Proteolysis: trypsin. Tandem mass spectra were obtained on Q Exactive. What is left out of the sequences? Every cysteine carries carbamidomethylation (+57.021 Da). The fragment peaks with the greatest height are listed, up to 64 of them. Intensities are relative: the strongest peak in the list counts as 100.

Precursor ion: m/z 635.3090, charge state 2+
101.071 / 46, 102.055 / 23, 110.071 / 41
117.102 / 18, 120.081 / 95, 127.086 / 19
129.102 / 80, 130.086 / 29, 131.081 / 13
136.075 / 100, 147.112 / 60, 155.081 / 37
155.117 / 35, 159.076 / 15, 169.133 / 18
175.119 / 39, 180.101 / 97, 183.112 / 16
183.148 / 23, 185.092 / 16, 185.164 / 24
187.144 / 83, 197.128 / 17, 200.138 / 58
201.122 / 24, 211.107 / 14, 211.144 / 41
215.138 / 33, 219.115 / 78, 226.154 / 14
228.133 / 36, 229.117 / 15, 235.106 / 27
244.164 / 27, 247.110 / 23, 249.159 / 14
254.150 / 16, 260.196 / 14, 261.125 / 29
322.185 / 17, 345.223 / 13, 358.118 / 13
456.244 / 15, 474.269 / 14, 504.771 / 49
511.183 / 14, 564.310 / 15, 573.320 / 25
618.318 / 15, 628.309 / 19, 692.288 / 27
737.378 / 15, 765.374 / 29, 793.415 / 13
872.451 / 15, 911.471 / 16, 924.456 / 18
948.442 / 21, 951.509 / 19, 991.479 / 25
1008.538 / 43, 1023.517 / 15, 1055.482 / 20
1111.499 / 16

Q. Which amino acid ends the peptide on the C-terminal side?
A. Arginine (R).

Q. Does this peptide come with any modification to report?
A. Yes. Present: oxidation on M4.

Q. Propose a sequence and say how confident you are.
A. TLDM[+15.9949]TQIEFR
Estimated confidence: very strong
Not ruled out: -

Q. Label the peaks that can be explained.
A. 101.071: Imm-Q; 102.055: Imm-E; 120.081: Imm-F; 175.119: y1; 187.144: a2; 197.128: b2-H2O; 215.138: b2; 322.185: y2; 564.310: y4; 793.415: y6; 948.442: b8; 991.479: y8-CH4SO; 1055.482: y8

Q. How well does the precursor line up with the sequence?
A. The calculated m/z comes out at 635.3108, for an error of -2.9 ppm.

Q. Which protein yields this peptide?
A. Peripherin-2 (prph2b, Q6PBN3), residues 155 to 164.